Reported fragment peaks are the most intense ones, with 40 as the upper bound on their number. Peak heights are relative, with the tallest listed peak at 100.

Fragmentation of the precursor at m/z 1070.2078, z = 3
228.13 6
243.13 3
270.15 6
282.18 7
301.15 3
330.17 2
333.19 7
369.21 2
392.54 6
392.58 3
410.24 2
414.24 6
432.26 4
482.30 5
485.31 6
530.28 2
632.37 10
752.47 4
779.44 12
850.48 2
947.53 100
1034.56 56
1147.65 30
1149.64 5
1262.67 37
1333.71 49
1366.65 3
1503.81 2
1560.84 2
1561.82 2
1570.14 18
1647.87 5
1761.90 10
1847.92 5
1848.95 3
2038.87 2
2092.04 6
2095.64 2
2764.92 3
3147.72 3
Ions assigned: 333.19 = y3 +GTR, 432.26 = y4 +V, 632.37 = y6 +SL, 779.44 = y7 +F, 850.48 = y8 +A, 947.53 = y9 +P, 1034.56 = y10 +S, 1147.65 = y11 +L, 1262.67 = y12 +D, 1333.71 = y13 +A, 1503.81 = y15 +GI, 1560.84 = y16 +G, 1647.87 = y17 +S, 414.24 = b4, 282.18 = b3-H2O, 228.13 = internal NL, 301.15 = internal SVN, 369.21 = internal LSPA
Candidate peptides:
1) LSVNLDGYLDDNKNSGGIADLSPAFSLVGTR	secure
Chemical formula: C139H222N38O49; Theoretical neutral mass: 3207.6048 Da; Precursor mass error: -1.0 ppm; Explained intensity: 77%; Bonds covered: 14 of 30; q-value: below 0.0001; Species: Schistosoma mansoni; Observed mass: 3207.602 Da

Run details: Sampled organism(s): Schistosoma mansoni. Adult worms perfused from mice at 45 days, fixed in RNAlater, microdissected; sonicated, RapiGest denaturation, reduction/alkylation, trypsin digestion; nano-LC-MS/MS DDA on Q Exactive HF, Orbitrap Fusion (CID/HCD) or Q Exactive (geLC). Sample details: material: esophageal fragment; time: adult, 45 days after mouse infection. Digestion of the proteins employed trypsin.